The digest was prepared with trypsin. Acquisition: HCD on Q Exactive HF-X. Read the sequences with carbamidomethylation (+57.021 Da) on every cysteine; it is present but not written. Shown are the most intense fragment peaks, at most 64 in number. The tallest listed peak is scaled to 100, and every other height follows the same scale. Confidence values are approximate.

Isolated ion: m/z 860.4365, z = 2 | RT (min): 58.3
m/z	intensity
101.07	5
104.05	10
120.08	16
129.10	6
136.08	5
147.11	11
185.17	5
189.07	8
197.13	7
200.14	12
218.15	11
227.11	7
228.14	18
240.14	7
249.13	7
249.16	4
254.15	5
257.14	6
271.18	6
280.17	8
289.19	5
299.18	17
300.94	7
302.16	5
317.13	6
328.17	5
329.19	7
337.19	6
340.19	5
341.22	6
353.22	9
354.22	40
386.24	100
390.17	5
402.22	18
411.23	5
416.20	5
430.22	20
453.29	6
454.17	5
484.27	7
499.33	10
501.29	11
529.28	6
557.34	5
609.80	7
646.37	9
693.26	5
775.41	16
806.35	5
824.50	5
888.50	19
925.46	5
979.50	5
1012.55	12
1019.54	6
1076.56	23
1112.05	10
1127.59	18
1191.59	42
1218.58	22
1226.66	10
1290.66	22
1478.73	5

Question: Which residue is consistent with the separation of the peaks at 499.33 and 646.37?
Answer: The gap is 147.04, which matches methionine (M) with oxidation, residue mass 147.04.

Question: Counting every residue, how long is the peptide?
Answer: 17 residues long.

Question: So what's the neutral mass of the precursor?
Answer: It is 1718.858 Da, since (m/z − 1.00728) × 2 gives that value.

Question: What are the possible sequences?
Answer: AGLGMVDGMLEM[Oxidation]IPAAK [99%]

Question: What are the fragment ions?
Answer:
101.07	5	a2
104.05	10	imm M
120.08	16	unknown
129.10	6	y1-H2O
136.08	5	unknown
147.11	11	y1
185.17	5	unknown
189.07	8	int(GM)
197.13	7	unknown
200.14	12	y2-H2O
218.15	11	y2
227.11	7	unknown
228.14	18	int(GLG)
240.14	7	int(PAA)
249.13	7	unknown
249.16	4	unknown
254.15	5	unknown
257.14	6	unknown
271.18	6	y3-H2O
280.17	8	unknown
289.19	5	y3
299.18	17	b4
300.94	7	unknown
302.16	5	int(LGM)
317.13	6	unknown
328.17	5	unknown
329.19	7	unknown
337.19	6	unknown
340.19	5	unknown
341.22	6	unknown
353.22	9	int(IPAA)
354.22	40	unknown
386.24	100	y4
390.17	5	int(LEM[Oxidation])
402.22	18	a5
411.23	5	unknown
416.20	5	unknown
430.22	20	b5
453.29	6	unknown
454.17	5	unknown
484.27	7	unknown
499.33	10	y5
501.29	11	a6
529.28	6	b6
557.34	5	unknown
609.80	7	unknown
646.37	9	y6
693.26	5	unknown
775.41	16	y7
806.35	5	unknown
824.50	5	y8-CH4SO
888.50	19	y8
925.46	5	unknown
979.50	5	unknown
1012.55	12	unknown
1019.54	6	y9
1076.56	23	y10
1112.05	10	unknown
1127.59	18	y11-CH4SO
1191.59	42	y11
1218.58	22	unknown
1226.66	10	y12-CH4SO
1290.66	22	y12
1478.73	5	y14